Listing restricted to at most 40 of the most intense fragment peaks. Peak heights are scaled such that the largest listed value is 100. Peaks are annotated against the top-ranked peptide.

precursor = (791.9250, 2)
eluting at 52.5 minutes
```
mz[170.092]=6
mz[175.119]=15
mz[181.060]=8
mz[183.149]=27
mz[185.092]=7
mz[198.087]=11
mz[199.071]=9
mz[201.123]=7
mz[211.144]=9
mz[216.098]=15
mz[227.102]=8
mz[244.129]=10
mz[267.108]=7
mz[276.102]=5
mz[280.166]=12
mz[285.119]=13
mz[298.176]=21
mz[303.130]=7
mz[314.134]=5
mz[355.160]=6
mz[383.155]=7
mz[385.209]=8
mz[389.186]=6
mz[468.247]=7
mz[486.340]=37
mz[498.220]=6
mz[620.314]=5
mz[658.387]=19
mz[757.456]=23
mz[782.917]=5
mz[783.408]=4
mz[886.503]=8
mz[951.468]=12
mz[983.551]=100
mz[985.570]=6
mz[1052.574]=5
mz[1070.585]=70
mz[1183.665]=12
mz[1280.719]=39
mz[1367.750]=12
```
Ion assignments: [(175.119, "y1"), (486.340, "y4"), (658.387, "y6"), (757.456, "y7"), (886.503, "y8"), (983.551, "y9"), (1070.585, "y10"), (1183.665, "y11"), (1280.719, "y12"), (1367.750, "y13"), (216.098, "b2"), (303.130, "b3"), (1052.574, "y10-H2O"), (198.087, "b2-H2O"), (199.071, "b2-NH3"), (285.119, "b3-H2O"), (383.155, "b4-NH3"), (782.917, "prec-H2O 2+"), (783.408, "prec-NH3 2+"), (183.149, "internal-PI-CO"), (185.092, "internal-SP"), (201.123, "internal-IS"), (211.144, "internal-PI"), (227.102, "internal-PE"), (280.166, "internal-SPI-H2O"), (298.176, "internal-SPI"), (314.134, "internal-SPE"), (385.209, "internal-SSPI"), (498.220, "internal-PEVGD")]
Ranked matches:
1. QSSPISPEVGDLVVR (very high)
Elemental formula: C68H115N19O24; Monoisotopic mass: 1581.8362 Da; Bonds covered: 10 of 14; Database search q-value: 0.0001; Protein: Aspartate-semialdehyde dehydrogenase (MMYC01_207305, A0A175VYF7); Observed mass: 1581.835 Da; Stretches of unproven order: Q1-S2, G10-D11, L12-V14

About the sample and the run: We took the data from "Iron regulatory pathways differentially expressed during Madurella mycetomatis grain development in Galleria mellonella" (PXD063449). The sample under study is from Madurella mycetomatis. Experimental condition: strain: MM55; material: mycelia; treatment: iron limitation; time: 7 days; medium: iron-deplete yeast nitrogen base with glucose and glutamine, pH 6.5; extract: SDS lysate, FASP tryptic digest. Digested with trypsin. Instrument used: Q Exactive. Fragmentation used: HCD.